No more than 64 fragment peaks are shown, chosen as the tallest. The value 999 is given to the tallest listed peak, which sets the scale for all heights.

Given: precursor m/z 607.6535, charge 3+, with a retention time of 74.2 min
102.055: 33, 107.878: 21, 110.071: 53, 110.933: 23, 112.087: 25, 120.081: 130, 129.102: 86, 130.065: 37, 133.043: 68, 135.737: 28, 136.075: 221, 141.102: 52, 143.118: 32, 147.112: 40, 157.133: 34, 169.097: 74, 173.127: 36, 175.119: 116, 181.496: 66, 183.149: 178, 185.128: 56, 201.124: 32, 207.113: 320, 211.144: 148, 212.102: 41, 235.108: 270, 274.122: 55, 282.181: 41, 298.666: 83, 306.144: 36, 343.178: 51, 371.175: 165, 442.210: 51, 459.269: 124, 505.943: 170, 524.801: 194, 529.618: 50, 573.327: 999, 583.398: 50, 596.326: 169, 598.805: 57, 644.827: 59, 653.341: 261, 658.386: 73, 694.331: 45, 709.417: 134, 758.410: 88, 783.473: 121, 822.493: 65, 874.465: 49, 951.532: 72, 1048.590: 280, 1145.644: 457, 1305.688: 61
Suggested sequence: AYAPLC[+57.0215]PPELLHANVR
Reliability: confident
Modifications: carbamidomethylation on C6
Calculated monoisotopic mass: 1819.9403 Da
Explained intensity: 82%
Backbone bonds with an ion: 11 of 15
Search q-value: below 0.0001
Protein's organism: Toxoplasma gondii
Peak assignments: imm(E) (102.06), imm(H) (110.07), imm(R-NH3) (112.09), imm(C(cam)) (133.04), imm(Y) (136.08), internal AP-CO (141.10), internal AP (169.10), y1 (175.12), internal PL-CO (183.15), a2 (207.11), internal PL (211.14), b2 (235.11), internal LC[+57.0215] (274.12), internal APL (282.18), y5^2 (298.67), b3 (306.14), internal PLC[+57.0215] (371.18), internal APLC[+57.0215] (442.21), y4 (459.27), y13^3 (505.94), y9^2 (524.80), y14^3 (529.62), y10^2 (573.33), y5 (596.33), y11-NH3^2 (644.83), y11^2 (653.34), y6 (709.42), y13^2 (758.41), y7 (822.49), y8 (951.53), y9 (1048.59), y10 (1145.64), y11 (1305.69)

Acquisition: The analysed material came from Toxoplasma gondii ME49. Conditions of this sample: strain: ME49; extract: in-gel tryptic digest. Peptides were generated by digestion with trypsin. The mass spectrometer used for acquisition was Orbitrap Eclipse.